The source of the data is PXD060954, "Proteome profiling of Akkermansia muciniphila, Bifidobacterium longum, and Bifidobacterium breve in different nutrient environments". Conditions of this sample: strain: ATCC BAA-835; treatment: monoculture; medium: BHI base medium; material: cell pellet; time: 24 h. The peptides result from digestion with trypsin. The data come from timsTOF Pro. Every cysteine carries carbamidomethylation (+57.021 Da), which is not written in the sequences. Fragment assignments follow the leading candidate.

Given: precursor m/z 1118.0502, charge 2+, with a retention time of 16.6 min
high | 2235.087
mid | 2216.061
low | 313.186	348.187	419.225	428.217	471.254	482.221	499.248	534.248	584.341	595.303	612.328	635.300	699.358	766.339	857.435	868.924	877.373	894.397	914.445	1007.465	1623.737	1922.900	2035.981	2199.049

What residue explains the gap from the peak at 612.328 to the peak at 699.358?
Gap: 87.030 | Match: serine (S) | Residue mass: 87.032

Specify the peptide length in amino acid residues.
Residue count: 22.

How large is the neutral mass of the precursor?
Evaluating 2 × (m/z − 1.00728) gives 2234.086 Da.

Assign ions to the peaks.
y3 at 348.187 | y4 at 419.225 | y5 at 534.248 | y6 at 635.300 | y7 at 766.339 | y8 at 894.397 | y9 at 1007.465 | y16 at 1623.737 | y17++ at 868.924 | y19 at 1922.900 | y20 at 2035.981 | b3 at 313.186 | b4 at 428.217 | b5 at 499.248 | b6 at 612.328 | b7 at 699.358 | b9 at 857.435 | b10 at 914.445 | y8-NH3 at 877.373 | b5-NH3 at 482.221 | b6-NH3 at 595.303 | a5 at 471.254 | a6 at 584.341 | prec at 2235.087

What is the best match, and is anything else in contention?
AQLN(deam)AISGTGNVTIQMTDASNK - 98%

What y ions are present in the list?
y3, y4, y5, y6, y7, y8, y9, y16, y17, y19 and y20.

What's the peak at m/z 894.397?
The m/z 894.397 peak is y8, meaning the last 8 residues (QMTDASNK), charge 1+.

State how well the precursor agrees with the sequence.
Error in ppm: +0.4 (calculated m/z 1118.0497).